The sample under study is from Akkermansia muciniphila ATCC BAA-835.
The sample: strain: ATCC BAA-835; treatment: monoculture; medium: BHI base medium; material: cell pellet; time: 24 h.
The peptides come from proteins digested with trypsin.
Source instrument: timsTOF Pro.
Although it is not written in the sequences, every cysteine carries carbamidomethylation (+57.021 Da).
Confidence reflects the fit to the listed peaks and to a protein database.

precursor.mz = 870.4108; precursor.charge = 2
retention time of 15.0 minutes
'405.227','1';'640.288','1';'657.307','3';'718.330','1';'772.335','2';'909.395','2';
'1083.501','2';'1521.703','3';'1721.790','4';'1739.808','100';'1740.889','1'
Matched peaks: 405.23 -> y3 +MVR, 657.31 -> y5 +HD, 772.34 -> y6 +D, 909.40 -> y7 +H, 640.29 -> y10++ +QEI, 1521.70 -> y12 +IE, 718.33 -> b6, 1083.50 -> b9 +IHD, 1739.81 -> precursor
Top hit: FAIEQEIHDHDMVR (fairly high, 90%)
Mods: none; Theoretical neutral mass: 1738.8097 Da; Error: -1.5 ppm; Explained intensity: 96%; Cleavages seen: 7 of 13; Organism: Akkermansia muciniphila; Neutral mass: 1738.807 Da